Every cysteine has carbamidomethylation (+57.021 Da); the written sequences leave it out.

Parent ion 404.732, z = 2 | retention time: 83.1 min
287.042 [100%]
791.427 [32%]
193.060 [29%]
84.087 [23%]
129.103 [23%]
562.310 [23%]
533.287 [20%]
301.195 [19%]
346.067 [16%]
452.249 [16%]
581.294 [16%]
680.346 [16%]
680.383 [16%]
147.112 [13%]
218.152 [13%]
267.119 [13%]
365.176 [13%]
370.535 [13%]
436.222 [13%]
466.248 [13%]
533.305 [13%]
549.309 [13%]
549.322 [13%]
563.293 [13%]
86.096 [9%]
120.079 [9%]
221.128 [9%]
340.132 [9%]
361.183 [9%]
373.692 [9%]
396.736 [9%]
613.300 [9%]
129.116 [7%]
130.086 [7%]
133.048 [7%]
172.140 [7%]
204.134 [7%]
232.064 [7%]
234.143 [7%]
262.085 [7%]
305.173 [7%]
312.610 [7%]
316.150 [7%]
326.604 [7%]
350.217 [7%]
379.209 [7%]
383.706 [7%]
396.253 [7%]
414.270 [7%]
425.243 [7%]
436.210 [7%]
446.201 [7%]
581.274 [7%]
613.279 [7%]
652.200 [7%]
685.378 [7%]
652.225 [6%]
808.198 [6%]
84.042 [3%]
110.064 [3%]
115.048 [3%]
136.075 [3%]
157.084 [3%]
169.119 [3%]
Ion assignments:
  129.103 y1-18
  452.249 y4
  581.294 y5
  680.346 y6
  147.112 y1
  218.152 y2
  563.293 y5-18
  120.079 imm. F
  130.086 y1-17
  305.173 y3
  84.042 imm. E-18
Peptide matches:
1. KVEFSAK (fairly confident)
Modified residues: none | Elemental formula: C37H61N9O11 | Matched intensity: 18% | Bond coverage: 6 of 6 | Precursor neutral mass: 807.449 Da

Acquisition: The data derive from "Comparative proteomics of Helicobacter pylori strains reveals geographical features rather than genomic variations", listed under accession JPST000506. Sample details: organism: Helicobacter pylori. Proteolytic enzyme: trypsin.